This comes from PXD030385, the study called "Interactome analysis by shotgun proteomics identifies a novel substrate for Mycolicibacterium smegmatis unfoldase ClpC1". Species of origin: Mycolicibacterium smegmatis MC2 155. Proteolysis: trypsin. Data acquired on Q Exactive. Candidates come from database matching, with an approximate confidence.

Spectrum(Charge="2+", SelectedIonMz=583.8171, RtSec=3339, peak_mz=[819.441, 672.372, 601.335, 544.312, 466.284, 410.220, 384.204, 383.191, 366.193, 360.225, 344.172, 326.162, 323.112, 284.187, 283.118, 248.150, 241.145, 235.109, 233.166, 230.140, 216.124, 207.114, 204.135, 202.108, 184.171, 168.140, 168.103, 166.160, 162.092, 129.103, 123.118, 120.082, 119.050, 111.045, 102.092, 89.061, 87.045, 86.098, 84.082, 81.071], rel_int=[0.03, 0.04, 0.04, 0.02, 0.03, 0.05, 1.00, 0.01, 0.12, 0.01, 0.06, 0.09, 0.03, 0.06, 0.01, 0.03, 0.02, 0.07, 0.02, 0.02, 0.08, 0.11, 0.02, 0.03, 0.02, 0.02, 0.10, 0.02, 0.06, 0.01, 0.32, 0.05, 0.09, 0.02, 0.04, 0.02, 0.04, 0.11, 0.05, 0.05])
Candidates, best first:
1. SFIFAGPSGVGK (prob. 95%)
PTMs: none
Elemental formula: C55H83N13O15
Monoisotopic mass: 1165.6132 Da
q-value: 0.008
Species: Mycolicibacterium smegmatis
Peptide ends: one end was not made by the enzyme
Annotation: imm. K-NH3 84.08; imm. L/I 86.10; imm. F 120.08; y1-H2O 129.10; y2 204.14; a2 207.11; b2 235.11; y4 360.23; y9^2 410.22; y6 544.31; y7 601.34; y8 672.37; y9 819.44